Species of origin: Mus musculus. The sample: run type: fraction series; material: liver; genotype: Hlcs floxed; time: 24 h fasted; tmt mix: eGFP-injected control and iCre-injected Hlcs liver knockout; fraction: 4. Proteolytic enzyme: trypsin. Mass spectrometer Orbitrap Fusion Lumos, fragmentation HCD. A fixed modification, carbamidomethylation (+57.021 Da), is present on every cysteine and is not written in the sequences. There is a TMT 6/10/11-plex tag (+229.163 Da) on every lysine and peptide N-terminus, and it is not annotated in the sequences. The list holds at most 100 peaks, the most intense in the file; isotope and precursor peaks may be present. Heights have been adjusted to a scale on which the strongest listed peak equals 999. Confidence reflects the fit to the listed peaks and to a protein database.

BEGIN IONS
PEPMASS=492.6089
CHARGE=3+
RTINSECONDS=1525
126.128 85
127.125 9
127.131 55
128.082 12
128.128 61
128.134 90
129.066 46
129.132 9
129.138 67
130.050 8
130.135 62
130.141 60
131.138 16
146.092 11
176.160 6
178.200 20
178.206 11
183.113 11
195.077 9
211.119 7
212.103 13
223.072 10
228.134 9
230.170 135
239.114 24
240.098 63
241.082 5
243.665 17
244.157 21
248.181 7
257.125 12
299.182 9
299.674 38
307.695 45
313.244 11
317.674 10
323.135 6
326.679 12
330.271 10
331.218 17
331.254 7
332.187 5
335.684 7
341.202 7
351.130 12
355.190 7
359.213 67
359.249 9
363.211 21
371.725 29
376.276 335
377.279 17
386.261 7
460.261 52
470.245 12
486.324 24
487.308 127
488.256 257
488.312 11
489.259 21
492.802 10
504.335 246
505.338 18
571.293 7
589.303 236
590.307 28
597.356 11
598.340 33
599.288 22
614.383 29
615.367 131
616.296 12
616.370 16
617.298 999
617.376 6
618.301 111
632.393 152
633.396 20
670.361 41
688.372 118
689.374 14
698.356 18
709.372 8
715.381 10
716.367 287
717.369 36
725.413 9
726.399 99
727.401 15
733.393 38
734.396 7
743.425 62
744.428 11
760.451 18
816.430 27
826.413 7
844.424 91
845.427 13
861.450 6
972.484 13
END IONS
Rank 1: EEEVQQQK
Match probability: 0.99
Precursor mass error: +1.1 ppm
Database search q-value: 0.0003
Order not shown by the fragments: none
Ions assigned:
b3 617.298
y1 376.276
b4 716.367
b2 488.256
y2 504.335
a3 589.303
y3 632.393
cleaved tag 230.170
y3-NH3 615.367
y2-NH3 487.308
a4 688.372
b3 isotope 618.301
b5 844.424
reporter ion 128.134
reporter ion 126.128
b1 359.213
reporter ion 129.138
reporter ion 130.135
y4-NH3 743.425
reporter ion 128.128
reporter ion 130.141
reporter ion 127.131
a2 460.261
b4 isotope 717.369
y3-H2O 614.383
a3 isotope 590.307
a5 816.430
y2-H2O 486.324
b3-H2O 599.288
y2-NH3²⁺ 244.157
b2 isotope 489.259
y3 isotope 633.396
y2 isotope 505.338
b4-H2O 698.356
y4 760.451
a1 331.218
y1 isotope 377.279
y3-NH3 isotope 616.370
reporter ion 131.138
a4 isotope 689.374
b5 isotope 845.427
b6 972.484
b2-H2O 470.245
int(QQ) 257.125
y4-NH3 isotope 744.428
y2-NH3 isotope 488.312
int(VQ) 228.134
reporter ion 127.125
y1-NH3 359.249
reporter ion 129.132
b5-H2O 826.413
y3-NH3 2nd isotope 617.376